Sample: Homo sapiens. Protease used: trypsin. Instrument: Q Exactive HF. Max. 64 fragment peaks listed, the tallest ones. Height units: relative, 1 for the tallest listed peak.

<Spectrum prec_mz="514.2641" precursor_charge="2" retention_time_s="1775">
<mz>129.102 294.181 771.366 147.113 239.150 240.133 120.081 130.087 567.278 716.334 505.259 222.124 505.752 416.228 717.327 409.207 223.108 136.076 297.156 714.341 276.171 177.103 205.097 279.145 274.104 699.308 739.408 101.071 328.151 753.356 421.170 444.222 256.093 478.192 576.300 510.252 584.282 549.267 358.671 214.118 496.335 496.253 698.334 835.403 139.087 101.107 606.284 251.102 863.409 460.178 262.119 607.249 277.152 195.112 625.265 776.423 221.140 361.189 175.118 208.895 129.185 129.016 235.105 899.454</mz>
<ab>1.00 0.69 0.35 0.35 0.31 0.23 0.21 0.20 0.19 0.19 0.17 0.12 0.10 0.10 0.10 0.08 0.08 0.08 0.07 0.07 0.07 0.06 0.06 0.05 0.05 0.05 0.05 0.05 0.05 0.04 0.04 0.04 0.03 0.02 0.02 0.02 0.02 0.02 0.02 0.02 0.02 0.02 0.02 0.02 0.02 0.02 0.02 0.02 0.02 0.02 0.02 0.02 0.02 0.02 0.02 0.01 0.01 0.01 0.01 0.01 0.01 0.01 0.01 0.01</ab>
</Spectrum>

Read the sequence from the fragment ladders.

The neutral mass calculated from the precursor m/z 514.2641 and charge 2+ is 1026.514 Da.

The y ions, taken from the C-terminus, build up from water plus a proton (19.018):
y1 147.113: +128.095 = K
y2 294.181: +147.068 = F
y3 409.207: +115.026 = D
y4 510.252: +101.045 = T
y5 567.278: +57.026 = G
y6 714.341: +147.063 = F
y7 771.366: +57.025 = G
y8 899.454: +128.088 = K
Last y ion to MH+: 128.07 = Q

With a calculated mass of 1026.513 Da, QKGFGTDFK is the matched peptide.

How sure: secure, 99%
Interpreted peaks: 147.113 y1, 294.181 y2, 409.207 y3, 510.252 y4, 567.278 y5, 714.341 y6, 771.366 y7, 899.454 y8, 129.102 y1-H2O, 130.087 y1-NH3, 276.171 y2-H2O, 277.152 y2-NH3, 549.267 y5-H2O, 753.356 y7-H2O, 239.150 b2-H2O, 240.133 b2-NH3, 297.156 b3-NH3, 444.222 b4-NH3, 222.124 b4-H2O^2, 716.334 b7-H2O, 717.327 b7-NH3, 358.671 b7-H2O^2, 863.409 b8-H2O, 101.071 a1, 505.259 precursor-H2O^2, 505.752 precursor-NH3^2, 177.103 internal GF-CO, 205.097 internal GF, 256.093 internal GTD-H2O, 262.119 internal GFG, 274.104 internal GTD, 421.170 internal FGTD, 101.107 imm K, 120.081 imm F